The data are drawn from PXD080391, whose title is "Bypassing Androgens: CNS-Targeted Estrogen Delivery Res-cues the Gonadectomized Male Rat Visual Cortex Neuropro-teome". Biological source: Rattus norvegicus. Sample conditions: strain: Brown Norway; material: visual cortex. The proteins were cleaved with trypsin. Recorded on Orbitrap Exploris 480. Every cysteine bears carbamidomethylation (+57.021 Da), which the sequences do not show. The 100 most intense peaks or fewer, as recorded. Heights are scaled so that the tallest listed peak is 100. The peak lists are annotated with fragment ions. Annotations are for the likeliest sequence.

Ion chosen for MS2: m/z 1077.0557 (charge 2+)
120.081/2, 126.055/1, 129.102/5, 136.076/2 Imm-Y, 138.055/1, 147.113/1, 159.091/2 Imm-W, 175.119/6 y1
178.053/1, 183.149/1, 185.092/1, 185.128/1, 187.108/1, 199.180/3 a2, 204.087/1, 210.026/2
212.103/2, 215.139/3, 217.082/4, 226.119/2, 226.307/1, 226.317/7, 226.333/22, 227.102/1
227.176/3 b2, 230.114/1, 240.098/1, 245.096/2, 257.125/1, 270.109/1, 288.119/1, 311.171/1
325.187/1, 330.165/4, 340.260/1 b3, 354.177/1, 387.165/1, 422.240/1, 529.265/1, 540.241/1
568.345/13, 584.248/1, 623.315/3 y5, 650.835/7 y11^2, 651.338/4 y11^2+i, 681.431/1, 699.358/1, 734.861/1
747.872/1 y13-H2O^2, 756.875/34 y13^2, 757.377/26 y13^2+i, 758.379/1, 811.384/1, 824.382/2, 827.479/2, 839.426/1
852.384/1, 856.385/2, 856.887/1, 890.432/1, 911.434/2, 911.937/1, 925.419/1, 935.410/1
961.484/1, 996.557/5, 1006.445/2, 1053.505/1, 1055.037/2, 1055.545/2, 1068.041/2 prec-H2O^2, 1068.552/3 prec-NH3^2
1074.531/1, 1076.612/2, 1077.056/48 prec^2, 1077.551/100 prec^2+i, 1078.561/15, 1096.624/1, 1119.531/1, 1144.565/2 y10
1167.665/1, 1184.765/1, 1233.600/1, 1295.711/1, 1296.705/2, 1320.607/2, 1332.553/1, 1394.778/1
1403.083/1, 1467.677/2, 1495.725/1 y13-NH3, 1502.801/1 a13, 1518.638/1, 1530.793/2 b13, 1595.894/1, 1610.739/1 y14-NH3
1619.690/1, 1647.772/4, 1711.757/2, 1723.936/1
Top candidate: LILWDPDRYGTTVPYTSR, 90%
Modified residues: none; Elemental formula: C99H149N25O29; Precursor mass error: +0.7 ppm; Explained intensity: 60%; Bond coverage: 7 of 17; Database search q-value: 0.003; Residues the ladder does not order: W4-D5, P6-D7, Y9-V13, P14-S17